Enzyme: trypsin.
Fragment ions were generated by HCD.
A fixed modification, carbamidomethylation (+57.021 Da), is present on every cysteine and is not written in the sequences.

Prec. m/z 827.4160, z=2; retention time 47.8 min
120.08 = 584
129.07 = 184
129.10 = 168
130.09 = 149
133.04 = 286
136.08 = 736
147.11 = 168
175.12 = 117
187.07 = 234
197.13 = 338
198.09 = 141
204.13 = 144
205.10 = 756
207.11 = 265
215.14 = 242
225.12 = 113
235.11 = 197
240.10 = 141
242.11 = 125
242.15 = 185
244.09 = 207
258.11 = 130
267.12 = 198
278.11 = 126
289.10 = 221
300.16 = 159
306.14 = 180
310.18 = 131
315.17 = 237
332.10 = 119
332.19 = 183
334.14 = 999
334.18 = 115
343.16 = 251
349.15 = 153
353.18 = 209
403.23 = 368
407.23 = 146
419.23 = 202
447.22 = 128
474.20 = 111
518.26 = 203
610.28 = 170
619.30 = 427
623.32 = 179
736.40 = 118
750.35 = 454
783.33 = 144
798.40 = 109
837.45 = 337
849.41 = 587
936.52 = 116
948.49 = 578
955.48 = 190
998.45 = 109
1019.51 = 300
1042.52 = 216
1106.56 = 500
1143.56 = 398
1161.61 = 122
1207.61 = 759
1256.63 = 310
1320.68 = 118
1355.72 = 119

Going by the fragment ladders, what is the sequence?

With a charge of 2+, the precursor at m/z 827.4160 amounts to 1652.817 Da as a neutral molecule.

y ladder, starting at 19.018 for water plus a proton, read from the C-terminus:
y1 147.11: +128.09 = K
y2 204.13: +57.02 = G
y3 332.19: +128.06 = Q
y4 403.23: +71.04 = A
y5 518.26: +115.03 = D
y6 619.30: +101.04 = T
y7 750.35: +131.05 = M
y8 849.41: +99.06 = V
y9 948.49: +99.08 = V
y10 1019.51: +71.02 = A
y11 1106.56: +87.05 = S
y12 1207.61: +101.05 = T
y13 1320.68: +113.07 = L/I
Step from the final y ion to the whole peptide (MH+): 333.14 = perhaps F + W (order unknown)

Reading from the N-terminal end, the b series starts at a proton (1.007):
b2 205.10: +204.09 = perhaps F + G (order unknown)
b3 334.14: +129.04 = E
b4 447.22: +113.08 = L/I

Together the steps give {204.09}ELTSAVVMTDAQGK, with each open stretch written as its mass. L stands for leucine or isoleucine, which have the same mass.

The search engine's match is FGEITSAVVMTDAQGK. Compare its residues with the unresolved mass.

204.09: FG, 204.090 by calculation
Total: 1652.808 Da calculated, 1652.817 Da from the precursor.

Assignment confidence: 0.99
Fragment annotation:
334.14,b3
1207.61,y12
205.10,b2
849.41,y8
120.08,imm F
948.49,y9
1106.56,y11
750.35,y7
619.30,y6
403.23,y4
197.13,int IT-H2O
1019.51,y10
215.14,int IT
315.17,y3-NH3
187.07,int GE
518.26,y5
419.23,a4
332.19,y3
306.14,a3
147.11,y1
129.10,y1-H2O
300.16,int GEI
130.09,y1-NH3
204.13,y2
447.22,b4
1320.68,y13